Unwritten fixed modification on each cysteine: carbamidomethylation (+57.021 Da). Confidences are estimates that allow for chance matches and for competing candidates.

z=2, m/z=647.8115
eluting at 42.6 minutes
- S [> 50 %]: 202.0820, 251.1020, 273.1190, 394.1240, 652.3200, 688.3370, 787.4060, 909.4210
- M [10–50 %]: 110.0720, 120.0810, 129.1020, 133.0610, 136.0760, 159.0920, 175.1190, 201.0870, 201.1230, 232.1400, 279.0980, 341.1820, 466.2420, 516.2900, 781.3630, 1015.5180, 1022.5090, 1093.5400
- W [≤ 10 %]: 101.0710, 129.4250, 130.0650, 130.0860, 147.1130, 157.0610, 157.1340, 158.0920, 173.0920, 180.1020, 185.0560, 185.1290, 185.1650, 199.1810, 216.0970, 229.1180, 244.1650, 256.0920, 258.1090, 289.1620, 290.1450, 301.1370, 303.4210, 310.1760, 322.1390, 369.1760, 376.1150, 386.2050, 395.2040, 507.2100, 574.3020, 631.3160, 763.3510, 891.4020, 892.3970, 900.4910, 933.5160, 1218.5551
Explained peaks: 175.1190 = y_1, 232.1400 = y_2, 395.2040 = y_3, 466.2420 = y_4, 652.3200 = y_5, 781.3630 = y_6, 909.4210 = y_7, 1022.5090 = y_8, 1093.5400 = y_9, 202.0820 = b_2, 273.1190 = b_3, 386.2050 = b_4, 158.0920 = y_1-NH3, 763.3510 = y_6-H2O, 892.3970 = y_7-NH3, 185.0560 = b_2-NH3, 256.0920 = b_3-NH3, 369.1760 = b_4-NH3, 157.1340 = internal AL-CO, 185.1290 = internal AL, 258.1090 = internal QE, 101.0710 = imm Q, 136.0760 = imm Y, 159.0920 = imm W
Putative peptide: SNALQEWAYGR (prob. 99%)
Modified residues: none | Chemical formula: C57H83N17O18 | Calculated mass: 1293.6102 Da | Bond coverage: 9 of 10 | Protein: Trans-acting enoyl reductase (Rv2953, P9WGV5) | Location: 261-271 | Taxon: Mycobacterium tuberculosis | Observed mass: 1293.608 Da

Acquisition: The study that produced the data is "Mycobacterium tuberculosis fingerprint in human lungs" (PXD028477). Species listed for the study: Homo sapiens and Mycobacterium tuberculosis H37Rv. Sample conditions: material: exhaled breath condensate; extract: total protein, trypsin digest. Cleavage enzyme: trypsin. Mass spectrometer: Q Exactive HF-X.